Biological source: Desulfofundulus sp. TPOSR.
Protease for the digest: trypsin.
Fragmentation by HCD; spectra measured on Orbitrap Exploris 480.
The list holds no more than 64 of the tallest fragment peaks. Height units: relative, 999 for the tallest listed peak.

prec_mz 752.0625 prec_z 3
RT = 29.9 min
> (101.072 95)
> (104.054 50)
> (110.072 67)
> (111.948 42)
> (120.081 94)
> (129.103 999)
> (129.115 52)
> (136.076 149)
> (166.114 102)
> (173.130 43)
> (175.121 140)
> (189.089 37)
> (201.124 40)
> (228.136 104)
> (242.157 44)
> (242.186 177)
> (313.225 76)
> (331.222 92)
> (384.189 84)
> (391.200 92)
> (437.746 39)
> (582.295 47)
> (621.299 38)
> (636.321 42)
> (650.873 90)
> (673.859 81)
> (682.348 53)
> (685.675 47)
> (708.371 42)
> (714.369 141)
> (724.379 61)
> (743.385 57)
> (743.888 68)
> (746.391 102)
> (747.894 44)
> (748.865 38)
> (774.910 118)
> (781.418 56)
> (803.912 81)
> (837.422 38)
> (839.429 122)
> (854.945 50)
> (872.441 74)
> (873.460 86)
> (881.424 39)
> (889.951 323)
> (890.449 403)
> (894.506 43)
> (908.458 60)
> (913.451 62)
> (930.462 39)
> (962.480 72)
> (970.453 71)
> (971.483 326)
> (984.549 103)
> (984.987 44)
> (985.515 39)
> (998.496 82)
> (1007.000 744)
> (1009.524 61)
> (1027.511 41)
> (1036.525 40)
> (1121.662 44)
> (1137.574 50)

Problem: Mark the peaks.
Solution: y1 +R 175.121, y2 +R 331.222, y2++ 166.114, y8 1036.525, y11++ +PVN 673.859, y12++ +T 724.379, y13++ +T 774.910, y14++ +E 839.429, y15++ +T 889.951, y16++ +Y 971.483, y17++ +A 1007.000, y18+++ +K 714.369, b2 +LK 242.186, b3 +A 313.225, b8 908.458, b17++ 962.480, y7-NH3 872.441, y15-NH3++ 881.424, y17-NH3++ 998.496, b8-H2O 890.449, precursor-NH3+++ 746.391, int(IS-CO) 173.130, int(IS) 201.124, Imm-F 120.081, Imm-R 129.115, Imm-Y 136.076

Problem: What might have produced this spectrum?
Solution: LKAYTETTPVNFISWGDRR (very high)